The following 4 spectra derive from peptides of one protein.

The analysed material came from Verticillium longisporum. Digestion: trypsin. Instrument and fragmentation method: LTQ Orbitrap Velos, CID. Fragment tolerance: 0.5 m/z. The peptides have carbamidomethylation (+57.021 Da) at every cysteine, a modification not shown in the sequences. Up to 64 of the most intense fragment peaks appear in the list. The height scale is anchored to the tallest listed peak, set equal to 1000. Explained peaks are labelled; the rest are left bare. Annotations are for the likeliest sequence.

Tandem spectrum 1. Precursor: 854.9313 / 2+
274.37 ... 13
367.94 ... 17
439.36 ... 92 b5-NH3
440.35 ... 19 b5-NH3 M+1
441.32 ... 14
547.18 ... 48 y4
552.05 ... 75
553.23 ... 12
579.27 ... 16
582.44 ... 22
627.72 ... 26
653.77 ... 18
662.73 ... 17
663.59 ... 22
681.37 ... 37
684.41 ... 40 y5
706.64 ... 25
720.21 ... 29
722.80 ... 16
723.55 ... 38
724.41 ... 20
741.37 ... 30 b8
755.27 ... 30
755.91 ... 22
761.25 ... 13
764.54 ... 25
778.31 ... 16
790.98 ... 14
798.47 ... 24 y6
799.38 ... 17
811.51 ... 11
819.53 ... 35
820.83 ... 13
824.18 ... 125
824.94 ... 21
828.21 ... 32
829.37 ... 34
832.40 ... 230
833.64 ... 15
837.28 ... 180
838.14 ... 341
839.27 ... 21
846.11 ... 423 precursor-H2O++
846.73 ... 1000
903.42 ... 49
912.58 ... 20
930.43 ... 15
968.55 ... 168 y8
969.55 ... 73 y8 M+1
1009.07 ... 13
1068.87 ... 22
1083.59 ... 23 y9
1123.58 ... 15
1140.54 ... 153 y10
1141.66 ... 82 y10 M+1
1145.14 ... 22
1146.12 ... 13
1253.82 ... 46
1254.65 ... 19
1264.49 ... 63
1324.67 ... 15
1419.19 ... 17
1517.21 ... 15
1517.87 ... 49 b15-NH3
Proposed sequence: QAANAIGDIGNHCIVR
Conf.: confident

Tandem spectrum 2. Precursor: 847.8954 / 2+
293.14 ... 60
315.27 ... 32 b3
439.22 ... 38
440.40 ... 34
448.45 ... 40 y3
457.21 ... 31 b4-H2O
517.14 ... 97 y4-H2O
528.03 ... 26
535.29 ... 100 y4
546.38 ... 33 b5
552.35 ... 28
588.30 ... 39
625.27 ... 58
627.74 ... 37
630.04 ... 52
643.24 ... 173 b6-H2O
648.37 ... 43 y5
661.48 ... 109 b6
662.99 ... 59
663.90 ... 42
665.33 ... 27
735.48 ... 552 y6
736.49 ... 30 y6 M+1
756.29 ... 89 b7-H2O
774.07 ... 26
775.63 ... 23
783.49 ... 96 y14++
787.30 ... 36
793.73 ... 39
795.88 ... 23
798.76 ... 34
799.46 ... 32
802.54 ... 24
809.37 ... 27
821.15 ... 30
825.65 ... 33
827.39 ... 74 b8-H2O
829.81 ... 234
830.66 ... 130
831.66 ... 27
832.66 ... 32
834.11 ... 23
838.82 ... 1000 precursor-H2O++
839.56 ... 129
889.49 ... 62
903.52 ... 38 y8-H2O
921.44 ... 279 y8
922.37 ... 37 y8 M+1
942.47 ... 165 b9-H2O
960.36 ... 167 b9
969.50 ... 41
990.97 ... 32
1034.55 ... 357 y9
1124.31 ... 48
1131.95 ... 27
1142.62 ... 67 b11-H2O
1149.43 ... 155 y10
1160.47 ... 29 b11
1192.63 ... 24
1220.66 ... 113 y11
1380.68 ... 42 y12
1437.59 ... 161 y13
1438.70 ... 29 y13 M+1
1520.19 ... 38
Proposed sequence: EKGCADLADSLSCLR
Conf.: confident

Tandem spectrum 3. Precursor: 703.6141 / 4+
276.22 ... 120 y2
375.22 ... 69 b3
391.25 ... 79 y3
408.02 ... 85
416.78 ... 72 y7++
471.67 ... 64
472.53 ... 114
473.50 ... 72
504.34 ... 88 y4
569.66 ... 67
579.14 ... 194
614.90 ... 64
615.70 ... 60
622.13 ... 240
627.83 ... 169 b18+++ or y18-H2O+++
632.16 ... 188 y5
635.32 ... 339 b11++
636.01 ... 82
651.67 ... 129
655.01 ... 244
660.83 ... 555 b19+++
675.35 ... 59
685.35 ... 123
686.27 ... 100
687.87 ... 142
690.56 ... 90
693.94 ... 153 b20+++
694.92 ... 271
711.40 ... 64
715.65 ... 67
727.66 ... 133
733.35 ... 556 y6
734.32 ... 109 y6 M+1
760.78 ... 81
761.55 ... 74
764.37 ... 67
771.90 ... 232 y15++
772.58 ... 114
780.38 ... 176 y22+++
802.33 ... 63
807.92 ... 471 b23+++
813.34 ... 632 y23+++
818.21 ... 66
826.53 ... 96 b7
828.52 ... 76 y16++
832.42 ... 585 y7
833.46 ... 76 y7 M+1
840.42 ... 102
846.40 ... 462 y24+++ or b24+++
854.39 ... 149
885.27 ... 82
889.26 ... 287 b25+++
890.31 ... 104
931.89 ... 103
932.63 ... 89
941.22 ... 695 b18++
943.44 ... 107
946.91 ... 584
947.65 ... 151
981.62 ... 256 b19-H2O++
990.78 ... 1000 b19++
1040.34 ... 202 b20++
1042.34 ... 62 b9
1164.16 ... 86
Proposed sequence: CDVVRPVSENLGKPANSGVVTQLDEK
Conf.: confident

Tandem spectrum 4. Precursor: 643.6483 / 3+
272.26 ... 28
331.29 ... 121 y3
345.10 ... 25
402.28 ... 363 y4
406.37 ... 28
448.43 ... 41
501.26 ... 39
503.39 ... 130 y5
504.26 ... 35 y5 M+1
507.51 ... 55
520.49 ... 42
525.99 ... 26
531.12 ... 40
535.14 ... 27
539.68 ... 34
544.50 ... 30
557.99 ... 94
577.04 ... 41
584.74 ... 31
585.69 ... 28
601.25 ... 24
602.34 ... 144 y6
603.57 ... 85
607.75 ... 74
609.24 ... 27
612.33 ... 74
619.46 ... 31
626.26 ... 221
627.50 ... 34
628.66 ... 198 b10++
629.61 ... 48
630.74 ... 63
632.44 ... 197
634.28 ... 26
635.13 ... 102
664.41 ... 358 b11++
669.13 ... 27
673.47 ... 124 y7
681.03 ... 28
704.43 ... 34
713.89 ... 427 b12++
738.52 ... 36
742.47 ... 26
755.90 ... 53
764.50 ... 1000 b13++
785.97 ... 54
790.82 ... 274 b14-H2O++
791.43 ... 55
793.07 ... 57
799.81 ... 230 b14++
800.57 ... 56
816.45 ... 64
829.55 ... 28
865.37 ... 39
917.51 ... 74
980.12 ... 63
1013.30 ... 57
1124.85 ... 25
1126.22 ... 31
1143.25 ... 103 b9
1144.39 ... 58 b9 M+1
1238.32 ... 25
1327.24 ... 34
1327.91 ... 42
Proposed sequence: FTVDEDCLYLAVTAPSK
Conf.: confident

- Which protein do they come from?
  Carboxylic ester hydrolase (BN1708_010255, A0A0G4KPQ8).

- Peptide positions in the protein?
  FTVDEDCLYLAVTAPSK (102-118), EKGCADLADSLSCLR (265-279), QAANAIGDIGNHCIVR (384-399), CDVVRPVSENLGKPANSGVVTQLDEK (520-545).

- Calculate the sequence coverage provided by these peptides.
  13% (74 of 560 residues).